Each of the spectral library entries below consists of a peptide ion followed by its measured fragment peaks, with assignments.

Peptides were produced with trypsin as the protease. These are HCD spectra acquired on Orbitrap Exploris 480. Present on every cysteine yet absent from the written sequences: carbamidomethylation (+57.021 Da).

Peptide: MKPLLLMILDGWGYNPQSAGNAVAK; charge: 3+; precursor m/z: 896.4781
115.087 7
120.081 14
129.102 50 y1-H2O
130.065 13
130.086 7 y1-NH3
136.076 42 imm Y
143.118 10 internal-AV-CO
147.113 13 y1
159.092 28 imm W
171.113 11 internal-AV
183.149 8 internal-PL-CO
193.097 6
200.140 6 y2-H2O
201.123 6 y2-NH3
211.144 11 internal-PL
217.136 5 internal-LM-CO
218.150 16 y2
226.119 16 internal-PQ
244.093 9
245.131 6 internal-LM
260.142 6 b2
286.140 7 internal-LDG
317.219 7 y3
324.228 16 internal-PLL
342.202 7 internal-ILD
346.208 7
357.177 6
358.215 8 internal-LLM
437.312 10 internal-PLLL
460.252 17
463.242 8 y10-NH3 2+
471.754 51 y10 2+
472.207 6
543.241 7
559.319 24 y6
568.351 14 internal-PLLLM
571.283 18
630.358 16 y7
656.322 6
681.437 13 internal-PLLLMI
696.446 10 b6
717.389 43 y8
725.357 5
727.361 6
798.399 5
827.500 9
828.415 7 y9-NH3
845.449 10 y9
884.400 11
925.484 8
940.573 8 b8
942.499 100 y10
997.479 7
1050.505 6
1056.541 17 y11
1068.524 14
1121.551 7
1139.559 17
1225.706 8 b11
1252.646 7
1263.674 5
1276.622 10 y13
1352.794 8
1468.797 7 b13
Est. probability: 99%

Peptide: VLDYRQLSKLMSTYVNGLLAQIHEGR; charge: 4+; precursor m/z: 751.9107
110.071 10 imm H
120.081 47
129.102 51
133.086 24
136.076 71 imm Y
143.118 11
159.092 10
175.119 15 y1
185.165 54 a2
199.181 11 internal-LL-CO
200.140 14
201.123 17 internal-LS
213.160 25 b2
227.176 9 internal-LL
228.134 11
229.119 9 internal-LD
232.141 27 y2
241.082 12
249.625 15 y4 2+
306.167 10 y5 2+
334.140 9
361.183 26 y3
405.715 16 y7 2+
462.257 16 y8 2+
486.780 10
498.242 75 y4
594.859 9
599.851 22 b10-H2O 2+
604.331 12 y11 2+
608.859 29 b10 2+
611.327 48 y5
653.866 10 y12 2+
657.013 12 b17 3+
674.380 13 b11 2+
735.393 10 y13 2+
738.082 9
738.417 14
739.384 53 y6
754.924 11
771.442 11
786.423 9
810.421 100 y7
829.432 16 y15 2+
849.949 18 b14 2+
875.515 12
888.493 33 b7
891.466 13
894.959 9 y16 2+
923.506 70 y8
943.532 12
968.553 11
969.049 16
972.553 26
973.545 9
975.521 27 b8
985.010 19 b17 2+
985.514 28 b17 2+ 13C
992.549 13
1027.558 9
1041.560 16 b18 2+
1093.614 19 y10
1103.625 17 b9
1106.623 14
1207.654 31 y11
Est. probability: 90%

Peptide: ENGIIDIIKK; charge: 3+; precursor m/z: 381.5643
110.071 20
120.081 46
129.066 10
129.102 89 y1-H2O
130.086 13 y1-NH3
136.076 17
139.050 6
143.118 65
147.113 26 y1
155.082 5
171.113 14
172.072 29
175.119 7
181.061 26
182.081 4
183.113 6
185.165 5
187.108 4
187.144 7
188.148 8
198.088 8
199.072 8
199.180 11
201.123 34
209.056 16
210.088 4
215.139 4
226.082 30 b2-H2O
227.175 4
229.118 35
238.083 5
240.135 10
242.186 30
251.192 11 y4 2+
257.198 9 y2-H2O
265.094 14
275.208 53 y2
283.104 53 b3-H2O
285.155 5 internal-NGI
301.114 9 b3
308.705 17 y5 2+
326.871 6
327.201 4
333.156 6
342.202 29 internal-IID
350.182 17
351.166 95
356.242 5 y6-H2O 2+
365.247 47 y6 2+
368.193 7
379.161 4
388.292 44 y3
399.223 5 internal-GIID
401.214 11
417.260 5
450.299 5 y8 2+
455.287 5 internal-IIDI
488.312 5
501.376 42 y4
538.273 5
552.330 6
613.311 4
616.402 100 y5
729.486 46 y6
Est. probability: 99%